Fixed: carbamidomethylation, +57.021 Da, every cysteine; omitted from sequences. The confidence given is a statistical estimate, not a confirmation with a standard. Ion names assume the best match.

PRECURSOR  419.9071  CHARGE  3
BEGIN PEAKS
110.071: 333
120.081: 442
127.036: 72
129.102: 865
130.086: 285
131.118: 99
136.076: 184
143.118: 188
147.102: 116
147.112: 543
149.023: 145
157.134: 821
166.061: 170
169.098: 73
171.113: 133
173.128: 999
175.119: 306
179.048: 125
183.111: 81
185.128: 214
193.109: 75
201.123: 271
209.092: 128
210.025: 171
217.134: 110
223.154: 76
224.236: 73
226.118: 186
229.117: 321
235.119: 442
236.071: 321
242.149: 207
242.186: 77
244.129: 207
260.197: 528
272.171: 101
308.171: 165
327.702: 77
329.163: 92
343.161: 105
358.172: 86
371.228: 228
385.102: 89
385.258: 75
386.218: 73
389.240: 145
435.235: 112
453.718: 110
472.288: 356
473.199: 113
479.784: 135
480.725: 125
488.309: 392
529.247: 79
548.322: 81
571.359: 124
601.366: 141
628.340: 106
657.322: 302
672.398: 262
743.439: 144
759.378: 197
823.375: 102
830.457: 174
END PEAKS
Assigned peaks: {"129.10": "y1-H2O", "130.09": "y1-NH3", "147.11": "y1", "157.13": "a2", "185.13": "b2", "242.19": "y2-H2O", "260.20": "y2", "329.16": "b6++", "343.16": "NDI internal", "358.17": "DKN internal", "371.23": "y3-H2O", "389.24": "y3", "435.24": "b8++", "473.20": "DKND internal", "479.78": "y8++", "488.31": "y4", "657.32": "b6", "830.46": "y7"}
Best candidate: ALDKNDIVEIK
Certainty: high, 99%
Lower-ranked matches: none
Mods: none
Formula: C55H96N14O19
Monoisotopic mass: 1256.6976 Da
Share of listed intensity explained: 38%
Bond coverage: 8 of 10
Source protein: AAA+ ATPase domain-containing protein (CHLRE_14g627576v5, A0A2K3CYE9)
Organism: Chlamydomonas reinhardtii
Observed mass: 1256.699 Da
Residues whose order the peaks leave open: A1-L2, N5-D6

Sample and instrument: The biological material was derived from Chlamydomonas reinhardtii. Sample conditions: strain: 21gr (CC-1690, mt+); genotype: wild type; material: cilia. Proteolysis: trypsin. Precursors were fragmented using HCD; instrument: Q Exactive HF.